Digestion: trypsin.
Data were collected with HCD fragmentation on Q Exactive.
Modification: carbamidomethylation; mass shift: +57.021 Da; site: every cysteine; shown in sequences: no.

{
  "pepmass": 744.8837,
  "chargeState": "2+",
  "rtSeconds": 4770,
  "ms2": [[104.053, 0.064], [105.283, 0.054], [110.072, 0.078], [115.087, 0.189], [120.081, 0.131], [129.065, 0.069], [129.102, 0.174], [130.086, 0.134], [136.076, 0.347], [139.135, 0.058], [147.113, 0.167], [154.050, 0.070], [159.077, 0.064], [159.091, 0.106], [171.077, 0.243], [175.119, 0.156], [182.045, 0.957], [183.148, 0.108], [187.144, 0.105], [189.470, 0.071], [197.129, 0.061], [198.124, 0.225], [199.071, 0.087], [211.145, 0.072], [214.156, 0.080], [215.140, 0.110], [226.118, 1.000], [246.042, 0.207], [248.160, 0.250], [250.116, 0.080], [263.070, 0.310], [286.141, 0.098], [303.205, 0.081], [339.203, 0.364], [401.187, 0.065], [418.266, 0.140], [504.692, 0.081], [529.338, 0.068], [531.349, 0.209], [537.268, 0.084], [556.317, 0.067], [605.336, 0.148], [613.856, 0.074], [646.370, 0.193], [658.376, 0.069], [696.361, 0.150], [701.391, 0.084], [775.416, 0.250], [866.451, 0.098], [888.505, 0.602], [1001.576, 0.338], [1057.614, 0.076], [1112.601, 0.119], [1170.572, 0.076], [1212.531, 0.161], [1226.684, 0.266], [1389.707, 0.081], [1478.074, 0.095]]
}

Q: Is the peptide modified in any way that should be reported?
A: Yes. Modification entry: oxidation on M2.

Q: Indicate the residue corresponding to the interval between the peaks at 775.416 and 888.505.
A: Observed difference: 113.089. Matching residue: leucine or isoleucine (L/I). Residue mass: 113.084.

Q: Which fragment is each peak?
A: 147.11 y1, 248.16 y2, 418.27 y4, 531.35 y5, 646.37 y6, 775.42 y7, 888.51 y8, 1001.58 y9, 1226.68 y11, 613.86 y11^2, 263.07 b2, 129.10 y1-18, 130.09 y1-17, 1112.60 y10-17, 556.32 y10-18^2, 605.34 y11-17^2, 199.07 b2-64, 537.27 b5-64, 286.14 int. DLG, 339.20 int. PQI, 104.05 immonium M

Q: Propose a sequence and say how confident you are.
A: DM[+15.9949]PQILEDLGLTK
Confidence in the match: very strong, 99%

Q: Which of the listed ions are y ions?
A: y1, y2, y4, y5, y6, y7, y8, y9 and y11.

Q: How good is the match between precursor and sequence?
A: Calculated m/z 744.8843 implies an error of -0.9 ppm.

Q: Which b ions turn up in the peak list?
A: b2.

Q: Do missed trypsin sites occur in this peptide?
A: No, none.